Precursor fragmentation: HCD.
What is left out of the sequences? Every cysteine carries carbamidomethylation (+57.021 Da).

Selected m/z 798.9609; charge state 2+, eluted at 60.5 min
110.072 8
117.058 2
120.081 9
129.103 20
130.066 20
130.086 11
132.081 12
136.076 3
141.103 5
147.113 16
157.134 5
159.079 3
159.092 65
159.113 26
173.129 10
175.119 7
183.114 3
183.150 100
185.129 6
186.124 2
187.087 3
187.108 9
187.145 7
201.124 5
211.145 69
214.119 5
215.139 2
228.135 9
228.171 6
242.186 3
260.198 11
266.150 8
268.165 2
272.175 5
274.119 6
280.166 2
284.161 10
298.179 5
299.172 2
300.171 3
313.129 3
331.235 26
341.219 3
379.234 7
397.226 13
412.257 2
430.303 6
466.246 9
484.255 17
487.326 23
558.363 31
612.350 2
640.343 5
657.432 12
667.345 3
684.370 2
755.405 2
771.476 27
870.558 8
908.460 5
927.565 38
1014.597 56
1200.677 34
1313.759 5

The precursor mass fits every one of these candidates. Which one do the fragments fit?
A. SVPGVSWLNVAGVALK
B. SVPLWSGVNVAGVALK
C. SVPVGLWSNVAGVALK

SVPLWSGVNVAGVALK, option B.

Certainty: 0.99
Explained peaks:
y1-H2O 129.10
y1-NH3 130.09
y1 147.11
int. AL-CO 157.13
immonium W 159.09
a2 159.11
int. PL-CO 183.15
int. AL 185.13
int. VN-CO 186.12
b2 187.11
int. PL 211.15
int. VN 214.12
int. VAG 228.14
y2-H2O 242.19
y2 260.20
b3-H2O 266.15
int. LW-CO 272.18
int. WS 274.12
b3 284.16
int. AGVA 299.17
int. LW 300.17
y3 331.24
int. GVAL 341.22
b4-H2O 379.23
int. PLW 397.23
y4 430.30
int. PLWS 484.26
y5 487.33
y6 558.36
int. PLWSGV 640.34
y7 657.43
y8 771.48
y10 927.57
y11 1014.60
y12 1200.68
y13 1313.76